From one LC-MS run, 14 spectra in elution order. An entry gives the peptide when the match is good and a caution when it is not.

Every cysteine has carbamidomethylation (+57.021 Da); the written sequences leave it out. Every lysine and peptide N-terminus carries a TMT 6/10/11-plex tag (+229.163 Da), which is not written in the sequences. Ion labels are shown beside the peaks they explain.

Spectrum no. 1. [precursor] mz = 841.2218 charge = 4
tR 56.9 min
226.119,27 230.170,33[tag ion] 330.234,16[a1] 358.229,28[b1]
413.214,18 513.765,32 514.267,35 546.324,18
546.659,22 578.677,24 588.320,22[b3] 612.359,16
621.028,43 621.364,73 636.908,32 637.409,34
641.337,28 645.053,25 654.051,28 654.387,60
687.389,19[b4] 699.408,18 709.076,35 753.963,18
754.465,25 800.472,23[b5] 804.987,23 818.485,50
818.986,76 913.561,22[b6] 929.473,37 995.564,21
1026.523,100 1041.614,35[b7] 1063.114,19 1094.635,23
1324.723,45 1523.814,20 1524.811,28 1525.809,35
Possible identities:
#1 QTEVLLQPNPNARIEEFVYEKLDR isolated at M+2, probability 0.60

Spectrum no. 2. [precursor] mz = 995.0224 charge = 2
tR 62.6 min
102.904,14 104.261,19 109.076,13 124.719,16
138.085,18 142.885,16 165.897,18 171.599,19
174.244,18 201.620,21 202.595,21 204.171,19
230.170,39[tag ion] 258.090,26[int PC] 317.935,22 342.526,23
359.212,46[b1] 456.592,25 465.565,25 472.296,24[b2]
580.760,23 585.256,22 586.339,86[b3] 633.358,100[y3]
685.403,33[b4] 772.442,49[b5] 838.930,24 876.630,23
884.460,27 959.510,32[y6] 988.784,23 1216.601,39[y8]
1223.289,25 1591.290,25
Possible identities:
#1 ELNVSPCPTQPCK isolated at M+1, probability 0.99

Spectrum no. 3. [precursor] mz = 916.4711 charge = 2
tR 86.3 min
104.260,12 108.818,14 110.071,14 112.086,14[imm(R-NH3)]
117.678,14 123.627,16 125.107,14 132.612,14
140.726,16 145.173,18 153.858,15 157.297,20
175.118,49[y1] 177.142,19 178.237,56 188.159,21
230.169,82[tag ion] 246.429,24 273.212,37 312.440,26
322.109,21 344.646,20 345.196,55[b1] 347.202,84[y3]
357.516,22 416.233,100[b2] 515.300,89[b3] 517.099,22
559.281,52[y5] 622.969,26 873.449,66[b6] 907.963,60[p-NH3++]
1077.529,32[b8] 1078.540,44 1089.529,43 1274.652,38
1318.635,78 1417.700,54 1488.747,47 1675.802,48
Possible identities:
#1 N[+0.9840]AVTQEFGPVPDTAR, probability 0.99

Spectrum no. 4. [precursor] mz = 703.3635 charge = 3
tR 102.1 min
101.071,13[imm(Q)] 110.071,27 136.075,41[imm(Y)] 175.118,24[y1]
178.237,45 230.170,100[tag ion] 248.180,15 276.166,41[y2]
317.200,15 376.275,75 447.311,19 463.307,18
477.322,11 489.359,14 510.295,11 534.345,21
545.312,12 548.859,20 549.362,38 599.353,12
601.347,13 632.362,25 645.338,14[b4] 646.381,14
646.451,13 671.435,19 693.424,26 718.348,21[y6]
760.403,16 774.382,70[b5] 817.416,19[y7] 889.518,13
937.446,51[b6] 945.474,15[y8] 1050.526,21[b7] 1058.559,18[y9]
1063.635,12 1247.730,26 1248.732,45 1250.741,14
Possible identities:
#1 ESQAEYLLQVQAQN[+0.9840]TR, probability 0.90

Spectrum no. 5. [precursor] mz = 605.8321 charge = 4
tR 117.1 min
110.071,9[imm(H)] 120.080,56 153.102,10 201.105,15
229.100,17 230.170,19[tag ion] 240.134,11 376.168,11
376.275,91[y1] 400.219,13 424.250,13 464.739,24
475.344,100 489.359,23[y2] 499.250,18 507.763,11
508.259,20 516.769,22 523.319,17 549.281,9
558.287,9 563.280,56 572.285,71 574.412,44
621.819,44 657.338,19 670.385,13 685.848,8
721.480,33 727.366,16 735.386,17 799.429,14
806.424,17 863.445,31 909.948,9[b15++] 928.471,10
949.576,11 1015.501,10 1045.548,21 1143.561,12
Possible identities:
#1 SPDLLMHQGPPDTAEIIK, probability 0.30
#2 TEGNFEQANEELRAIIK, probability 0.10
More than one peptide fits the precursor and some of the fragments.

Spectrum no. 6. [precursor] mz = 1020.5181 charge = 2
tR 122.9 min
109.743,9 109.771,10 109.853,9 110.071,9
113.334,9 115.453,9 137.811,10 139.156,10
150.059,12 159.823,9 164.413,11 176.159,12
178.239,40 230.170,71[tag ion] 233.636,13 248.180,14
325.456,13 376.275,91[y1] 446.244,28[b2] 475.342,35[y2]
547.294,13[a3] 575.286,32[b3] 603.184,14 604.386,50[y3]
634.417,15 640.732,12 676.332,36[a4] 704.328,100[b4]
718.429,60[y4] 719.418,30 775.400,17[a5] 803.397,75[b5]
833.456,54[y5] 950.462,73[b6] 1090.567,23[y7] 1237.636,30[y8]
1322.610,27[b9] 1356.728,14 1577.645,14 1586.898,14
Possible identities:
#1 SEEEVFAWN[+0.9840]NEVK, probability 0.95

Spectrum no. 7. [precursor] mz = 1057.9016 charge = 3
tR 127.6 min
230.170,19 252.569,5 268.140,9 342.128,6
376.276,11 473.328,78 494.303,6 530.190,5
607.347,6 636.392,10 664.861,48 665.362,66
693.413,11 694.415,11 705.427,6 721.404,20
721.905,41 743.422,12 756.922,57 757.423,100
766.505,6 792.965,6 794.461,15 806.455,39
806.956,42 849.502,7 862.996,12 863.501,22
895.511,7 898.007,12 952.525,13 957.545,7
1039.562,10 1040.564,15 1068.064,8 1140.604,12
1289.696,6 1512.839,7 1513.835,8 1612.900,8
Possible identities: not identified

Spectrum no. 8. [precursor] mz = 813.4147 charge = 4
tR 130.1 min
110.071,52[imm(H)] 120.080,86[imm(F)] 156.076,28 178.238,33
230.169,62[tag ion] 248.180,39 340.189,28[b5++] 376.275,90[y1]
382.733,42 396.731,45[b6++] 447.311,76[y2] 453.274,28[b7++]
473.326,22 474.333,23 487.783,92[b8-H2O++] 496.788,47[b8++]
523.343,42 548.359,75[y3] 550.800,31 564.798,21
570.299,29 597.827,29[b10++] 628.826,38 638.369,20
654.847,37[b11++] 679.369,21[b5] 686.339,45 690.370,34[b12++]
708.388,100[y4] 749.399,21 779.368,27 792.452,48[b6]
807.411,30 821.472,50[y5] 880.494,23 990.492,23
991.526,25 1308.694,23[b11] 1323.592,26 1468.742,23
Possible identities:
#1 HTGPGILSMANAGPNTN[+0.9840]GSQFFICTAK, probability 0.70
#2 HTGPGILSMANAGPN[+0.9840]TNGSQFFICTAK, probability 0.15
The doubt is over which residue is modified.

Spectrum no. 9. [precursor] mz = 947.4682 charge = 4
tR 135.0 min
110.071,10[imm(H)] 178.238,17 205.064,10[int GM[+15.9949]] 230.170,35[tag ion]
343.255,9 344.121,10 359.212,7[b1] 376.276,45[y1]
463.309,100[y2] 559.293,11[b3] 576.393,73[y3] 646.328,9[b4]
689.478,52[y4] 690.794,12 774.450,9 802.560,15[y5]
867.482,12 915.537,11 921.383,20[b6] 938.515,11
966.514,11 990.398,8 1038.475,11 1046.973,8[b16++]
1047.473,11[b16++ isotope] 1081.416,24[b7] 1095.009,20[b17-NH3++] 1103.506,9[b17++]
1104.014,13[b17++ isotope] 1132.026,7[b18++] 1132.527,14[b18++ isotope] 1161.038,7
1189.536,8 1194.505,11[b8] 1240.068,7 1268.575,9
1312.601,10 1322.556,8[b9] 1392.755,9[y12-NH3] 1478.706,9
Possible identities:
#1 EAESCDCLQGFQLTHSLGGGTGSGM[+15.9949]GTLLISK isolated at M+1, probability 0.75
#2 EAESCDCLQGFQ[+0.9840]LTHSLGGGTGSGM[+15.9949]GTLLISK, probability 0.10

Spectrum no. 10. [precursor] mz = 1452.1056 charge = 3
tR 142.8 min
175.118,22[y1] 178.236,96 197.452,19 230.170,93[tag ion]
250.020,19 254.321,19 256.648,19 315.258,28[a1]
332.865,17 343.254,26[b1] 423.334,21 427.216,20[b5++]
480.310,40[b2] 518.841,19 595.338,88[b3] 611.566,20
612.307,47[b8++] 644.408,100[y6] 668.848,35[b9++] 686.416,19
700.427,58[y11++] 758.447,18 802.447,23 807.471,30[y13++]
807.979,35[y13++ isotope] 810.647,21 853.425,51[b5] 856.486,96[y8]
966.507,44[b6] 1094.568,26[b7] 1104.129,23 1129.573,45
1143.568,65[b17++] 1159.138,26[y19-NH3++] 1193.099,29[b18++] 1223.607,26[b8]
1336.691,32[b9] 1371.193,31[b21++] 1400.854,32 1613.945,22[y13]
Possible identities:
#1 LHDEEIQELQAQIQ[+0.9840]DQHVQIDVDVSKPDLTAALR, probability 0.25
#2 LHDEEIQELQAQ[+0.9840]IQDQHVQIDVDVSKPDLTAALR, probability 0.25
#3 LHDEEIQELQAQIQDQ[+0.9840]HVQIDVDVSKPDLTAALR, probability 0.20
#4 LHDEEIQELQ[+0.9840]AQIQDQHVQIDVDVSKPDLTAALR, probability 0.10
The doubt is over which residue is modified.

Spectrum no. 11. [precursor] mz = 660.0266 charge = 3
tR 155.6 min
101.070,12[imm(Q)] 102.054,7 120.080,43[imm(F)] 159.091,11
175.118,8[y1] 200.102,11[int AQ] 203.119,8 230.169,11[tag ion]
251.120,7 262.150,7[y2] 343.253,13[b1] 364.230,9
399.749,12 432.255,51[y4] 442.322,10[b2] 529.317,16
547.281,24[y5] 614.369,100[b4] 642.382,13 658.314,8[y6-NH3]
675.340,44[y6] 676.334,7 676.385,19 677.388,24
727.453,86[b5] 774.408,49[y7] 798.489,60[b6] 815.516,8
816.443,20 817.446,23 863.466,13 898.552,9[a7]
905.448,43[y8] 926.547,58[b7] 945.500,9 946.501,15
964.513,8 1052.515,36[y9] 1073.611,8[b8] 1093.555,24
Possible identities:
#1 IVGDLAQFMVQN[+0.9840]GLSR, probability 0.99

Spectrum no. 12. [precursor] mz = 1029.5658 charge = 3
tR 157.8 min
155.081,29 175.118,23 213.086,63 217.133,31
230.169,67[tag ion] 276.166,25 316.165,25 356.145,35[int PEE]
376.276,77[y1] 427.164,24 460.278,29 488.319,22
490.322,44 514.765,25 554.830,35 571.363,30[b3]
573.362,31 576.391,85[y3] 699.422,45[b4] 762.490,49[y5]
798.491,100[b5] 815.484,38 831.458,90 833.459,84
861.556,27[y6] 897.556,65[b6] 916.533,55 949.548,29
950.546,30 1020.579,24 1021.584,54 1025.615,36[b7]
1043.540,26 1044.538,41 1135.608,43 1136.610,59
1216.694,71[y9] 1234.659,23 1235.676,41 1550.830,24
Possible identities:
#1 LIDQVVQTALSETQDPEEVSVTVK, probability 0.90

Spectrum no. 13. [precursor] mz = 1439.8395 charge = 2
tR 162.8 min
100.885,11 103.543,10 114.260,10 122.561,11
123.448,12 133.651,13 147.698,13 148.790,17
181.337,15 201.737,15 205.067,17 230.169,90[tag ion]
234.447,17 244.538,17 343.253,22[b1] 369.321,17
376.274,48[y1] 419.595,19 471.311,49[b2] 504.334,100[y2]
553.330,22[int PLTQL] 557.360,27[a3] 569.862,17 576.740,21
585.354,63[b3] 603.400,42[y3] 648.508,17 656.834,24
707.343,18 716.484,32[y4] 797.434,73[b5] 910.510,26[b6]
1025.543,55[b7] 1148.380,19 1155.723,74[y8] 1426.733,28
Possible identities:
#1 LQNPDLDSEALLALPLTQLVQK isolated at M+1, probability 0.99

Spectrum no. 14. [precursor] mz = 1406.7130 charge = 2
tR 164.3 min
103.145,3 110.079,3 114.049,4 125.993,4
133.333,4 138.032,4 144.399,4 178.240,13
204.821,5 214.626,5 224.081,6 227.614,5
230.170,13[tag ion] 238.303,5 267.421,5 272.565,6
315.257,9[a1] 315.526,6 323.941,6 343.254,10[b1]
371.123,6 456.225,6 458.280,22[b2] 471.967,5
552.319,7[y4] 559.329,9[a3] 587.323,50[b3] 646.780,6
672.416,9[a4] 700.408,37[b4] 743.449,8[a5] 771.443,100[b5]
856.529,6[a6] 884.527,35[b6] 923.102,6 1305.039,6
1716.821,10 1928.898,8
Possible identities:
#1 LDEIAIPDFGTGAMENWGLITYR isolated at M+1, probability 0.60
#2 LDEIAIPDFGTGAMEN[+0.9840]WGLITYR, probability 0.25
Either deamidation, or the instrument picked a heavier isotope.

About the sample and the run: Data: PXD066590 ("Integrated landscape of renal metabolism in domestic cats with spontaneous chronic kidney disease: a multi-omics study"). Species: Felis catus. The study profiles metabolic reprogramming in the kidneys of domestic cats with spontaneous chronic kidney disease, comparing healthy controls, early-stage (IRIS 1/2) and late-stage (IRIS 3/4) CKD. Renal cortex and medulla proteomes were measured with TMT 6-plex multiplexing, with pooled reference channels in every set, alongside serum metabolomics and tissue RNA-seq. Tissue bead-beaten in RIPA, spiked with beta-lactoglobulin, reduced, alkylated, acetone precipitated, trypsin/Lys-C digested, TMT 6-plex labelled, pooled, RP and SCX cleaned; nanoLC-MS/MS on Orbitrap Fusion Lumos, three injections per TMT set. Conditions of this sample: material: kidney cortex. Digestion enzyme: trypsin. Mass spectrometer: Orbitrap Fusion Lumos.